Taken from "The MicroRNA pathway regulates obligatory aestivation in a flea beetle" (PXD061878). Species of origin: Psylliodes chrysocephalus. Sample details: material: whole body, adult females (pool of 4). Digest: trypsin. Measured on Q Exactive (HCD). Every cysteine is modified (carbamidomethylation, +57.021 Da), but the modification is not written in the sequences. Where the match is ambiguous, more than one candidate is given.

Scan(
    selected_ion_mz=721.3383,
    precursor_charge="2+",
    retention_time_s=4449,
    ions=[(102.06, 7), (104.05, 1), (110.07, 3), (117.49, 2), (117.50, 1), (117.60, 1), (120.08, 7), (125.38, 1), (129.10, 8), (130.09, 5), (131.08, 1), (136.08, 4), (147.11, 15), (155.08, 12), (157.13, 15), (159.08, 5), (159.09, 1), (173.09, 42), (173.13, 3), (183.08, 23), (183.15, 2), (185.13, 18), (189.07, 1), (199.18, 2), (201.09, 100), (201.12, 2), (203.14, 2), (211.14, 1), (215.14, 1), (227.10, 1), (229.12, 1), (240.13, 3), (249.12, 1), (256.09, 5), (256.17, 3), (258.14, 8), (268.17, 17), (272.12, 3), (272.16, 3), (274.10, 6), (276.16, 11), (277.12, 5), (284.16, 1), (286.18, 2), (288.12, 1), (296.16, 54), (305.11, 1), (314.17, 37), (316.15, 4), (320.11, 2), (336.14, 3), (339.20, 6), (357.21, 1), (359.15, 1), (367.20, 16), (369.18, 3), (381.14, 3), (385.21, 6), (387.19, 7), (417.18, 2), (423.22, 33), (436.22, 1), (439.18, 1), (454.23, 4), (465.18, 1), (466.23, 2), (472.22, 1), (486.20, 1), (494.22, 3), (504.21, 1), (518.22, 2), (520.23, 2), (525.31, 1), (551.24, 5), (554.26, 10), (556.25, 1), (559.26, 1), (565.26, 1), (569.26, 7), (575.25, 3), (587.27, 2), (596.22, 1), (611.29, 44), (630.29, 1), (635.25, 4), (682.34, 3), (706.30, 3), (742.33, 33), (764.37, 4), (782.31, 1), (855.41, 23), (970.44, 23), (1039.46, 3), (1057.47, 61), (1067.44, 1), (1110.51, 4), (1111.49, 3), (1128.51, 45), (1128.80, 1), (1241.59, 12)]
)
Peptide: EALASDLMGMFEK
Reliability: 99%
Also possible: none
Modifications: none; Chemical formula: C62H100N14O21S2; Theoretical neutral mass: 1440.6629 Da; Precursor mass error: -0.6 ppm; Matched intensity: 85%; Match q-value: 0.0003; Protein match: Rab GDP dissociation inhibitor (PSYICH_LOCUS1420, A0A9P0G5Q4); Location: 124-136; Observed mass: 1440.662 Da; Order taken from the database: E1-A2
Peak assignments: {"201.09": "b2+", "1057.47": "y9+", "296.16": "b3-H2O+", "1128.51": "y10+", "611.29": "y5+", "173.09": "a2+", "314.17": "b3+", "742.33": "y6+", "423.22": "y3+", "183.08": "b2-H2O+", "970.44": "y8+", "855.41": "y7+", "185.13": "int AL", "367.20": "b4-H2O+", "157.13": "int AL-CO", "147.11": "y1+", "1241.59": "y11+", "276.16": "y2+", "554.26": "y4+", "258.14": "y2-H2O+", "129.10": "y1-H2O+", "387.19": "int LASD", "120.08": "imm. F", "102.06": "a1+", "569.26": "b6-H2O+", "385.21": "b4+", "274.10": "int ASD", "277.12": "int FE", "130.09": "y1-NH3+", "159.08": "int AS", "256.09": "int ASD-H2O", "454.23": "b5-H2O+", "316.15": "int SDL", "1039.46": "y9-H2O+", "256.17": "int ALA", "336.14": "int GMF", "682.34": "b7-H2O+", "272.16": "int LAS", "286.18": "a3+", "417.18": "int DLMG", "320.11": "int MGM", "587.27": "b6+", "520.23": "y9-H2O++", "201.12": "int DL-CO", "131.08": "int AS-CO", "249.12": "int FE-CO", "104.05": "imm. M", "465.18": "int GMFE", "357.21": "a4+", "189.07": "int MG", "229.12": "int DL"}